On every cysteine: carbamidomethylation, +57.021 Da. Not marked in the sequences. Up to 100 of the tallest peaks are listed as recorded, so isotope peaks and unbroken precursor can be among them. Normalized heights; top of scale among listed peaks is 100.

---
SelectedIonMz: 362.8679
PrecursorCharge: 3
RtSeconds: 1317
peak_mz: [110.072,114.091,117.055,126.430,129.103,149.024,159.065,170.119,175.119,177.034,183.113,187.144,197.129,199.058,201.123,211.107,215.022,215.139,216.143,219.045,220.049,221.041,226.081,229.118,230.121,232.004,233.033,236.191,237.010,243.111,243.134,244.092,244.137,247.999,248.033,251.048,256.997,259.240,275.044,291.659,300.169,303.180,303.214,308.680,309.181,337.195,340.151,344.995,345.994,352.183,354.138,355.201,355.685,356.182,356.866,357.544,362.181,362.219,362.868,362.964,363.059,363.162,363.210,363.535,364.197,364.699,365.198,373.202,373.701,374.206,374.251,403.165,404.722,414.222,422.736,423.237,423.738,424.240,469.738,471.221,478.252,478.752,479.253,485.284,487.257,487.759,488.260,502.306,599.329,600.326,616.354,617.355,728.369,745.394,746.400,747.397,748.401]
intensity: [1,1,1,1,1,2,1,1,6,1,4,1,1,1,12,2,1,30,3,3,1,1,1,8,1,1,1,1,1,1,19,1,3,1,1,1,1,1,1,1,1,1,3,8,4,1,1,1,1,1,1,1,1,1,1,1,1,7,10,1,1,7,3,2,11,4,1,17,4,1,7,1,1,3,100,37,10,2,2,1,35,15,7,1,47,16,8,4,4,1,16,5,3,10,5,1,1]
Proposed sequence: LEVENQAKR - high, 99%
Modified residues: none
Formula: C45H79N15O16
Monoisotopic mass: 1085.5829 Da
Error: -1.0 ppm
Share of listed intensity explained: 86%
Observed mass: 1085.582 Da
Ions assigned: 175.12 -> y1 | 201.12 -> internal EV-CO | 211.11 -> internal EV-H2O | 215.14 -> a2 | 216.14 -> a2 isotope | 226.08 -> internal EN-H2O | 229.12 -> internal EV | 230.12 -> internal EV isotope | 243.11 -> internal NQ | 243.13 -> b2 | 244.09 -> internal EN | 244.14 -> b2 isotope | 300.17 -> y5-NH3++ | 303.21 -> y2 | 308.68 -> y5++ | 309.18 -> y5++ isotope | 356.87 -> p-H2O+++ | 362.87 -> p+++ | 373.20 -> y6++ | 373.70 -> y6++ isotope | 374.21 -> y6++ 2nd isotope | 374.25 -> y3 | 414.22 -> y7-NH3++ | 422.74 -> y7++ | 423.24 -> y7++ isotope | 423.74 -> y7++ 2nd isotope | 424.24 -> y7++ 3rd isotope | 471.22 -> internal VENQ | 478.25 -> y8-H2O++ | 478.75 -> y8-H2O++ isotope | 479.25 -> y8-H2O++ 2nd isotope | 485.28 -> y4-NH3 | 487.26 -> y8++ | 487.76 -> y8++ isotope | 488.26 -> y8++ 2nd isotope | 502.31 -> y4 | 599.33 -> y5-NH3 | 616.35 -> y5 | 617.36 -> y5 isotope | 728.37 -> y6-NH3 | 745.39 -> y6 | 746.40 -> y6 isotope | 747.40 -> y6 2nd isotope

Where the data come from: The biological source of the sample is Homo sapiens. Protease for the digest: trypsin. Peptides were fragmented with HCD.